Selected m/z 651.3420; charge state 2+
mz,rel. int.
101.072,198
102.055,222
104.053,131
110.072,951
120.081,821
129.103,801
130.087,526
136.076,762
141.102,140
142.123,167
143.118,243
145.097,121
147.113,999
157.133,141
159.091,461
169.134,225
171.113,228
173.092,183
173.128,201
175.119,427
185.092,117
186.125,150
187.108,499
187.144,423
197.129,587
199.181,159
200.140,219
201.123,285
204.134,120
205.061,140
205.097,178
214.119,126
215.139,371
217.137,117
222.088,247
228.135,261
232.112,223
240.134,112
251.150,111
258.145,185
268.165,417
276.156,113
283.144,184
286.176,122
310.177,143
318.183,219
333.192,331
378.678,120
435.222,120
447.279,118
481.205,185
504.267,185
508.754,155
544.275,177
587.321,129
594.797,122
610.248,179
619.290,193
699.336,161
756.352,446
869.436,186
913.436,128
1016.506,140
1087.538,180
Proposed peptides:
* LTAFLHDDLEK | 0.99
Mods: none
Mass error: +2.4 ppm
Share of listed intensity explained: 56%
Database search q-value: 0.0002
Taxon: Caenorhabditis elegans
Stretches of unproven order: none
Peak assignments: 102.055 [immonium E], 110.072 [immonium H], 120.081 [immonium F], 129.103 [y1-H2O], 130.087 [y1-NH3], 145.097 [int. TA-CO], 147.113 [y1], 173.092 [int. TA], 187.144 [a2], 197.129 [b2-H2O], 215.139 [b2], 251.150 [int. LH], 258.145 [y2-H2O], 268.165 [b3-H2O], 276.156 [y2], 286.176 [b3], 333.192 [b6-H2O^2+], 378.678 [y6^2+], 435.222 [y7^2+], 481.205 [int. LHDD], 504.267 [y4], 508.754 [y8^2+], 544.275 [y9^2+], 594.797 [y10^2+], 619.290 [y5], 756.352 [y6], 869.436 [y7], 913.436 [b8], 1016.506 [y8], 1087.538 [y9]

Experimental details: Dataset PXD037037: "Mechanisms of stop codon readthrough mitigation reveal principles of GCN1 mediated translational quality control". Species listed for the study: Caenorhabditis elegans and Homo sapiens. Enzyme used for proteolysis: trypsin. Spectra were recorded on Q Exactive HF using HCD fragmentation.